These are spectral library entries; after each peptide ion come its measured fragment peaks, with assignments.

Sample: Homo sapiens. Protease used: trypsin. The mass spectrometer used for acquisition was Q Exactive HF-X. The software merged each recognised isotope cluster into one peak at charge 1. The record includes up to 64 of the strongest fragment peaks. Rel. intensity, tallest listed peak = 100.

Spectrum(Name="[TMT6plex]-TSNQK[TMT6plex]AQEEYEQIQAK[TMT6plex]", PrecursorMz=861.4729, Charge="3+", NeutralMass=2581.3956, peaks=[
    (101.07, 5, "imm. Q"),
    (110.07, 6),
    (136.08, 6, "imm. Y"),
    (147.08, 15),
    (173.15, 7),
    (175.12, 8),
    (175.16, 4),
    (176.16, 6),
    (230.17, 73, "intact tag"),
    (241.08, 5),
    (258.11, 15),
    (303.22, 5, "a1"),
    (331.22, 8, "b1"),
    (376.28, 35, "y1"),
    (447.31, 35, "y2"),
    (532.29, 6, "b3"),
    (558.35, 9, "y3-NH3"),
    (575.37, 36, "y3"),
    (581.86, 5),
    (587.43, 5),
    (660.35, 5, "b4"),
    (674.89, 13),
    (688.46, 21, "y4"),
    (774.93, 5),
    (788.93, 13),
    (816.52, 12, "y5"),
    (853.45, 4),
    (944.56, 72),
    (989.62, 8, "a5"),
    (1017.61, 18, "b5"),
    (1043.63, 24),
    (1060.65, 6, "a6"),
    (1088.65, 14, "b6"),
    (1108.63, 9, "y7"),
    (1188.72, 6, "a7"),
    (1190.70, 17),
    (1216.71, 18, "b7"),
    (1237.67, 4, "y8"),
    (1247.72, 18),
    (1317.76, 10, "a8"),
    (1345.75, 27, "b8"),
    (1376.76, 50),
    (1446.80, 34, "a9"),
    (1474.80, 48, "b9"),
    (1564.82, 5),
    (1566.82, 6),
    (1609.87, 10, "a10"),
    (1637.86, 21, "b10"),
    (1738.91, 7, "a11"),
    (1766.90, 38, "b11"),
    (1783.93, 11),
    (1866.96, 9, "a12"),
    (1877.95, 8, "b12-NH3"),
    (1894.96, 43, "b12"),
    (2008.05, 13, "b13"),
    (2136.10, 8, "b14"),
    (2252.20, 5, "y15"),
    (2353.25, 5),
    (2408.27, 13),
    (2411.27, 11),
    (2425.29, 45),
    (2428.30, 18),
    (2565.39, 33),
    (2582.41, 100, "parent")
])
Estimated confidence: 0.99

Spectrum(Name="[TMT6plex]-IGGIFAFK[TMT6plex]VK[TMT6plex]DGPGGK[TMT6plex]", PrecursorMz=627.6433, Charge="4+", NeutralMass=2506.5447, peaks=[
    (110.07, 38),
    (120.08, 20, "imm. F"),
    (136.08, 8),
    (156.12, 4),
    (173.15, 8),
    (175.12, 17),
    (176.16, 5),
    (185.09, 7),
    (213.09, 19),
    (230.17, 100, "intact tag"),
    (248.18, 11),
    (273.21, 4),
    (301.21, 25),
    (315.26, 12, "a1"),
    (342.13, 17),
    (343.26, 17, "b1"),
    (376.28, 13, "y1"),
    (386.30, 9),
    (414.29, 47),
    (442.32, 5),
    (457.30, 7, "b3"),
    (499.35, 8),
    (523.36, 20),
    (551.35, 34),
    (570.38, 9, "b4"),
    (587.39, 15),
    (600.39, 16),
    (644.39, 44, "y5"),
    (717.45, 5, "b5"),
    (759.42, 5, "y6"),
    (763.43, 23),
    (864.48, 5),
    (892.47, 14),
    (1012.66, 6),
    (1038.68, 6),
    (1088.60, 5),
    (1099.67, 5),
    (1116.68, 5, "y7"),
    (1149.75, 6),
    (1160.72, 8),
    (1175.76, 6),
    (1215.75, 5, "y8"),
    (1286.83, 5),
    (1292.81, 8, "b8"),
    (1402.85, 12),
    (1493.95, 6),
    (1503.90, 19),
    (1593.02, 6),
    (1616.98, 9),
    (1708.05, 26),
    (1746.03, 10),
    (1778.14, 6),
    (1818.14, 7),
    (1861.05, 11),
    (1864.17, 53, "b11"),
    (2010.19, 7),
    (2166.31, 9),
    (2193.31, 14),
    (2199.33, 12),
    (2278.40, 7),
    (2333.42, 6),
    (2351.44, 64),
    (2353.44, 38),
    (2507.56, 72, "parent")
])
Estimated confidence: 0.99

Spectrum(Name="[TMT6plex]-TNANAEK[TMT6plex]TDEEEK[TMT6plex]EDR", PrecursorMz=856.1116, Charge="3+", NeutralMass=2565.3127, peaks=[
    (155.13, 2),
    (156.12, 2),
    (158.13, 1),
    (158.14, 2),
    (173.15, 3),
    (175.12, 17, "y1"),
    (175.16, 1),
    (176.16, 2),
    (186.15, 1),
    (188.16, 1),
    (230.17, 13, "intact tag"),
    (290.15, 5, "y2"),
    (303.22, 1, "a1"),
    (331.22, 4, "b1"),
    (388.73, 1, "y4^2+"),
    (445.26, 2, "b2"),
    (516.30, 2, "b3"),
    (630.34, 2, "b4"),
    (776.45, 2, "y4"),
    (830.42, 4, "b6"),
    (905.49, 2, "y5"),
    (1026.52, 1),
    (1034.53, 2, "y6"),
    (1119.56, 2),
    (1128.06, 1),
    (1128.55, 2),
    (1146.56, 2),
    (1163.58, 13, "y7"),
    (1187.68, 2, "b7"),
    (1248.64, 2),
    (1379.65, 1, "y9"),
    (1403.76, 11, "b9"),
    (1532.80, 1, "b10"),
    (1736.91, 3, "y10"),
    (1790.89, 2, "b12"),
    (2219.08, 2, "y15-NH3"),
    (2235.10, 5),
    (2238.09, 2),
    (2277.18, 3, "b14"),
    (2338.17, 5),
    (2350.16, 4),
    (2366.18, 2),
    (2375.18, 6, "b15-NH3"),
    (2377.16, 1),
    (2392.19, 25),
    (2392.21, 13, "b15"),
    (2409.20, 32),
    (2412.21, 13),
    (2506.29, 9),
    (2522.30, 4),
    (2532.29, 3),
    (2549.31, 27),
    (2566.33, 100, "parent")
])
Estimated confidence: 0.99

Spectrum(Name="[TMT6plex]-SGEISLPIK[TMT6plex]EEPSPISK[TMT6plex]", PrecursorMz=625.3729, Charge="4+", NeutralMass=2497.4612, peaks=[
    (102.06, 5, "imm. E"),
    (110.07, 23),
    (120.08, 13),
    (136.08, 10),
    (157.10, 8, "int PS-CO"),
    (167.08, 5, "int PS-H2O"),
    (173.15, 4),
    (175.12, 4),
    (183.15, 45, "int LP-CO"),
    (185.09, 8, "int PS"),
    (211.14, 11, "int LP"),
    (219.11, 3),
    (230.17, 78, "intact tag"),
    (248.18, 5),
    (313.24, 4),
    (317.20, 5, "b1"),
    (330.27, 4),
    (374.22, 5, "b2"),
    (376.28, 29, "y1"),
    (377.24, 4),
    (386.26, 6),
    (463.31, 100, "y2"),
    (475.27, 9, "a3"),
    (487.31, 7, "int K[TMT6plex]E"),
    (490.32, 6),
    (499.35, 3),
    (503.27, 50, "b3"),
    (568.40, 20, "int PIK[TMT6plex]"),
    (576.39, 25, "y3"),
    (588.36, 8, "a4"),
    (603.41, 5),
    (616.35, 36, "b4"),
    (655.44, 3, "y4-H2O"),
    (669.45, 6),
    (673.45, 65, "y4"),
    (675.39, 6, "a5"),
    (685.37, 50, "b5-H2O"),
    (697.45, 19, "int PIK[TMT6plex]E"),
    (703.38, 59, "b5"),
    (729.44, 3, "int IK[TMT6plex]EE"),
    (760.48, 8, "y5"),
    (770.46, 7),
    (788.47, 7, "a6"),
    (798.49, 10),
    (816.47, 19, "b6"),
    (826.49, 26, "int PIK[TMT6plex]EE"),
    (857.53, 16, "y6"),
    (1010.57, 5),
    (1338.71, 3),
    (1383.86, 10, "b9"),
    (1467.75, 4),
    (1472.88, 4, "y9"),
    (1484.91, 7, "a10"),
    (1512.91, 15, "b10"),
    (1613.96, 12, "a11"),
    (1641.95, 22, "b11"),
    (1683.01, 18, "y11"),
    (1718.01, 4),
    (1740.01, 4),
    (1798.04, 8, "a13"),
    (1808.03, 7, "b13-H2O"),
    (1826.04, 8, "b13"),
    (2344.41, 4),
    (2500.53, 7)
])
Estimated confidence: 0.99

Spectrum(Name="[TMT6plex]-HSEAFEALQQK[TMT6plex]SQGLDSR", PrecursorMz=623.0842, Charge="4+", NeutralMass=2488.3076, peaks=[
    (102.06, 21, "imm. E"),
    (110.07, 56, "imm. H"),
    (120.08, 62, "imm. F"),
    (175.12, 42, "y1"),
    (187.11, 12),
    (200.14, 13),
    (207.12, 34),
    (214.07, 10),
    (228.14, 14),
    (230.17, 82, "intact tag"),
    (235.12, 18),
    (242.15, 17),
    (262.15, 84, "y2"),
    (288.20, 14),
    (312.17, 29),
    (329.19, 12),
    (367.23, 21, "b1"),
    (376.28, 30),
    (471.32, 20),
    (487.26, 30),
    (489.36, 15),
    (547.28, 11, "y5"),
    (555.31, 13, "a3"),
    (583.31, 61, "b3"),
    (586.33, 16),
    (587.33, 27),
    (654.34, 100, "b4"),
    (683.39, 21),
    (699.42, 28),
    (700.42, 65),
    (718.47, 13),
    (748.40, 23),
    (754.43, 15),
    (755.44, 35),
    (773.42, 23, "a5"),
    (801.41, 28, "b5"),
    (812.50, 11),
    (813.50, 37),
    (819.43, 12),
    (820.43, 25),
    (930.45, 48, "b6"),
    (950.56, 15),
    (961.55, 18),
    (989.55, 36),
    (1001.49, 27, "b7"),
    (1003.52, 18),
    (1026.55, 32),
    (1047.61, 16),
    (1054.55, 50),
    (1090.67, 30),
    (1119.64, 18, "y8"),
    (1244.79, 24),
    (1247.69, 18, "y9"),
    (1358.73, 14, "y10-NH3"),
    (1375.75, 27, "y10"),
    (1488.84, 19, "y11"),
    (1502.88, 14),
    (1559.88, 21, "y12"),
    (1632.93, 13),
    (1688.92, 11, "y13"),
    (1708.93, 15),
    (1710.93, 33, "b11-NH3"),
    (1802.05, 10),
    (1867.05, 95)
])
Estimated confidence: 0.99